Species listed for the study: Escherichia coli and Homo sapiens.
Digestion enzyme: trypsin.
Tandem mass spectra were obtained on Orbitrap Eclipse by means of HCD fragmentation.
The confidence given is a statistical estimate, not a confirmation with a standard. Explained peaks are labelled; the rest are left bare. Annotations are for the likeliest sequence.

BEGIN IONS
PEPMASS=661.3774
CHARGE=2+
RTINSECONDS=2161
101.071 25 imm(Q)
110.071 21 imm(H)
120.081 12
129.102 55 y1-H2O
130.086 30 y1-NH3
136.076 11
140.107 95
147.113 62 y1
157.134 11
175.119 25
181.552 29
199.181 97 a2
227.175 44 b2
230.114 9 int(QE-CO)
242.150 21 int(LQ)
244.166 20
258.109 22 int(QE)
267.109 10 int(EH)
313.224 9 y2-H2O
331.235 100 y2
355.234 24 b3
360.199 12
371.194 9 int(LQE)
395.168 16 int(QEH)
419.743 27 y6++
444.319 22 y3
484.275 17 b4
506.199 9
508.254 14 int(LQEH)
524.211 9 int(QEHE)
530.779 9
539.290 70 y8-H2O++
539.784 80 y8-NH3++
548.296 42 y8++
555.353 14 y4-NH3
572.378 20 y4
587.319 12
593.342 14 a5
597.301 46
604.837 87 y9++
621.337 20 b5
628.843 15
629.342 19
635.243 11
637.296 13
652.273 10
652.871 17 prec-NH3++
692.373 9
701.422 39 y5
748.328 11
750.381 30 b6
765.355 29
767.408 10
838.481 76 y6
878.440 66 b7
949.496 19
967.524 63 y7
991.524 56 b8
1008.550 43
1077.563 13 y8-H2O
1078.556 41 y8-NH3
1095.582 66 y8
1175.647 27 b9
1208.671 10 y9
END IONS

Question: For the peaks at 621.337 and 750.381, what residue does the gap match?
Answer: That is a gap of 129.044, so it matches glutamate (E) (residue mass 129.043).

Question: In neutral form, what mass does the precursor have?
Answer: Taking the proton mass 1.00728 off the m/z and then multiplying by 2 gives 1320.740 Da.

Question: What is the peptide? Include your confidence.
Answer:
#1 ILQEHEQIK(prop)K (good, 90%)

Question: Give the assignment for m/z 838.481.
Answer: m/z 838.481, ion y6, the last 6 residues (HEQIKK), charge 1+.